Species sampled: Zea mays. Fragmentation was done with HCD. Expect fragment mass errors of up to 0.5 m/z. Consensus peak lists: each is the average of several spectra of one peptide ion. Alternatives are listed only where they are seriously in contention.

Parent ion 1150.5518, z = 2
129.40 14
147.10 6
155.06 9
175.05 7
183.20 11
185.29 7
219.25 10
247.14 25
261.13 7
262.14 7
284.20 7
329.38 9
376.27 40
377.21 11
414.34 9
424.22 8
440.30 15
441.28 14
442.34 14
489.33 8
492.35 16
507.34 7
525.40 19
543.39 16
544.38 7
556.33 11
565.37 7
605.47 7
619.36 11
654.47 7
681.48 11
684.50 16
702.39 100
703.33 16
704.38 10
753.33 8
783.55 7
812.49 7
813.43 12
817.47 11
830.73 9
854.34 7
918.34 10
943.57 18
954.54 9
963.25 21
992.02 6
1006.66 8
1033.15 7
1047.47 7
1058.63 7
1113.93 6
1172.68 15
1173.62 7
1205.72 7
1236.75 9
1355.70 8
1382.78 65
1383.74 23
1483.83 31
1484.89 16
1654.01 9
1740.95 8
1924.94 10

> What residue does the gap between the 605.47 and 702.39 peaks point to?
Gap of 96.92 observed, consistent with residue mass 97.05 for proline (P).

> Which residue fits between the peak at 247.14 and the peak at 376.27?
The gap is 129.13, which matches glutamate (E), residue mass 129.04.

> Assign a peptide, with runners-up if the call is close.
M[Oxidation]VEPSSGITPLGGDLQPLDDDK
P(correct): 99%

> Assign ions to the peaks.
147.10 y1, 377.21 y3, 492.35 y4, 605.47 y5, 702.39 y6, 943.57 y8, 1058.63 y9, 1172.68 y11, 1382.78 y13, 1483.83 y14, 1654.01 y16, 1740.95 y17, 1924.94 y19, 963.25 y19 2+, 247.14 b2, 376.27 b3, 704.38 b7, 817.47 b8, 918.34 b9, 684.50 y6-H2O, 812.49 y7-H2O, 813.43 y7-NH3, 219.25 a2, 619.36 a6, 703.33 y6 isotope, 1173.62 y11 isotope, 1383.74 y13 isotope, 1484.89 y14 isotope

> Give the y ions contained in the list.
y1, y3, y4, y5, y6, y8, y9, y11, y13, y14, y16, y17 and y19.